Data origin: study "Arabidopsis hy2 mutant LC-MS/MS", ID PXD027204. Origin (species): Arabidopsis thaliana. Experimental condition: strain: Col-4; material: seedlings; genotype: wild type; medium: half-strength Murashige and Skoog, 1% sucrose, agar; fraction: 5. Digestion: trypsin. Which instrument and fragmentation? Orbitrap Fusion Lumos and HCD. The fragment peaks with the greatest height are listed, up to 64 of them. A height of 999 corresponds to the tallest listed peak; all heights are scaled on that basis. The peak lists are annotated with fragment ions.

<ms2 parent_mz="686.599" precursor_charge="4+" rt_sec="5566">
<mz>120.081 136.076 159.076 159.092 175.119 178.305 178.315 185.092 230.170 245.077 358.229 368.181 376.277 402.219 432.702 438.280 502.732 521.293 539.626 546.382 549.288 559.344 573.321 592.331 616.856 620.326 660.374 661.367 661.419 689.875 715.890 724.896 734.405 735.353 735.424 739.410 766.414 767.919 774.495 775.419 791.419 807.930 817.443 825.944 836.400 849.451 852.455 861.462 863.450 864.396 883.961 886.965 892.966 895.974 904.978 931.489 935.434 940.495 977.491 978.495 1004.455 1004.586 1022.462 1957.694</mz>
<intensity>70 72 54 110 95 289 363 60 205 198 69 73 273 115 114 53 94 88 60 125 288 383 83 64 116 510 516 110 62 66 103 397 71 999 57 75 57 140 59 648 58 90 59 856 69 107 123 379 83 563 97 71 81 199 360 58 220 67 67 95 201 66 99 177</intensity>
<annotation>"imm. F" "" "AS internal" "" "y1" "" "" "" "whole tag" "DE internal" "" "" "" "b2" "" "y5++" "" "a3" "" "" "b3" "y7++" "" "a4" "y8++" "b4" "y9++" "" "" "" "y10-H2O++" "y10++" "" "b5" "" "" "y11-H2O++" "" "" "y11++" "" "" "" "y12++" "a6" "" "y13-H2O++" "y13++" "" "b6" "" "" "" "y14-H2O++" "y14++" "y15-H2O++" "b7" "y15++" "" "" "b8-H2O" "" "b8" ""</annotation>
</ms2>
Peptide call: (tmt)-GDFADEASATTESDIEETLK(tmt)R, probability 0.99
Formula: C110[13C]8H189N27[15N]2O45
Calculated monoisotopic mass: 2742.3601 Da
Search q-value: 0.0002